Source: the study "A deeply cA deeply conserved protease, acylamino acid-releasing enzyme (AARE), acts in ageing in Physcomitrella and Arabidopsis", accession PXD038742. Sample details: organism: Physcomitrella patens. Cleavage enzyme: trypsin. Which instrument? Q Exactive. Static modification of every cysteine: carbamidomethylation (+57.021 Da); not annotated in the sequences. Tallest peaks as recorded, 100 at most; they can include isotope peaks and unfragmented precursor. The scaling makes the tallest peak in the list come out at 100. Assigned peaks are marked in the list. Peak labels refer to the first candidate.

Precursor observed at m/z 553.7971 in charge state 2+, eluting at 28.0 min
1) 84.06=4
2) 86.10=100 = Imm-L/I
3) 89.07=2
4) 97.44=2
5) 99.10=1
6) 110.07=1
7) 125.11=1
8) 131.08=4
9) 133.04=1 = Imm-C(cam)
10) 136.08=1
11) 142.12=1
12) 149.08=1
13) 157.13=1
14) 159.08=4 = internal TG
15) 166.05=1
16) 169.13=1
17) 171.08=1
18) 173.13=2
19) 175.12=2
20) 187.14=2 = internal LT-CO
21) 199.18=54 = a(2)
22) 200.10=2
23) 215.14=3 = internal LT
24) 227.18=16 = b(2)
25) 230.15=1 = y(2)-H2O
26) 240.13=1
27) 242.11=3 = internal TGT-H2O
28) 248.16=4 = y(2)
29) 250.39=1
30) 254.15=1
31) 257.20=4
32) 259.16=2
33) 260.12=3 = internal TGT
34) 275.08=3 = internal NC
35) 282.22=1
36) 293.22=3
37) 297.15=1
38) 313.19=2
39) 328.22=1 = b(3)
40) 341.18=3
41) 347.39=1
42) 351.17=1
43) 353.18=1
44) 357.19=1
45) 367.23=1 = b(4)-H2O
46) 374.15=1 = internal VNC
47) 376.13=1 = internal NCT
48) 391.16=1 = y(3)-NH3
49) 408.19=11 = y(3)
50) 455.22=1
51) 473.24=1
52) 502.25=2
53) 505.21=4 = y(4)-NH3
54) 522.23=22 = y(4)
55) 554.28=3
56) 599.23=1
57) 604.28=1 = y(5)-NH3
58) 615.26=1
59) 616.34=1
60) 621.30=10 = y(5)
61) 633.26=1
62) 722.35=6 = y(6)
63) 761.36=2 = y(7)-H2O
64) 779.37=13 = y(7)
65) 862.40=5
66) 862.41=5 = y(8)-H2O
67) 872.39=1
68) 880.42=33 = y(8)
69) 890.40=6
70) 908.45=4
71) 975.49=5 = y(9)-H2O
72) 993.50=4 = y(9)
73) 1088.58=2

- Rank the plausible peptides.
  ILTGTVNCTK (99%)

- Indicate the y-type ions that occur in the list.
  y2, y3, y4, y5, y6, y7, y8 and y9.

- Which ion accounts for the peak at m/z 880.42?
  You are looking at y(8) at m/z 880.42, which corresponds to the last 8 residues (TGTVNCTK), charge 1+.